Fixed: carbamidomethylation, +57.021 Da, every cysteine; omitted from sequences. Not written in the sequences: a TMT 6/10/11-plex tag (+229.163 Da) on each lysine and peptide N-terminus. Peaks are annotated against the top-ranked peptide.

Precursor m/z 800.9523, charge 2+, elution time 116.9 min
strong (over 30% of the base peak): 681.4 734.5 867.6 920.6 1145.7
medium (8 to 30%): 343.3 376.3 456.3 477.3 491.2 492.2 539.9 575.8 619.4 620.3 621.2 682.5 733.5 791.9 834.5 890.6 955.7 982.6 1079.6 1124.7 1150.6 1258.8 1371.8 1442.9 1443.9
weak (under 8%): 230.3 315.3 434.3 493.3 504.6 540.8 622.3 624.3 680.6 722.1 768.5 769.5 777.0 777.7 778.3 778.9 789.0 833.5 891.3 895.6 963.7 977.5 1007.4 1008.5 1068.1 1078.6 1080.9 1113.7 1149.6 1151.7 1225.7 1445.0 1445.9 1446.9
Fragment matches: 376.3: y1 +K | 477.3: y2 +T | 681.4: y4 +GF | 867.6: y6 +AD | 434.3: y6²⁺ | 982.6: y7 +D | 1145.7: y8 +Y | 1258.8: y9 +L | 343.3: b1 +L | 456.3: b2 +L | 619.4: b3 +Y | 734.5: b4 +D | 920.6: b6 +AD | 977.5: b7 +G | 1124.7: b8 +F | 1225.7: b9 +T | 315.3: a1 | 791.9: parent-H2O²⁺ | 682.5: y4 M+1
Leading candidate: LLYDADGFTK
Estimated confidence: 0.99
Modifications: only the fixed ones
Elemental formula: C69[13C]8H119N13[15N]2O21
Source protein: Flagellar protofilament ribbon protein rib74 (PAPYR_6646, A0ABQ8UEV6)
Protein's organism: Paratrimastix pyriformis
Precursor neutral mass: 1599.890 Da
Peptide ends: one end was not made by the enzyme

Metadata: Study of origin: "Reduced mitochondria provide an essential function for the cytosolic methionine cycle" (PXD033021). Species: Paratrimastix pyriformis. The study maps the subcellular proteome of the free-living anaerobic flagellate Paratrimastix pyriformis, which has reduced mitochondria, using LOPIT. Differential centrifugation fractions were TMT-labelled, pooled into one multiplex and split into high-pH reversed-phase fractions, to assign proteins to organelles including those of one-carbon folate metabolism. Recorded for this sample: material: cells; tmt channels: differential centrifugation subcellular fractions (LOPIT). Digestion was done with trypsin. Acquisition: CID on Orbitrap Fusion. Fragment tolerance: 0.5 m/z.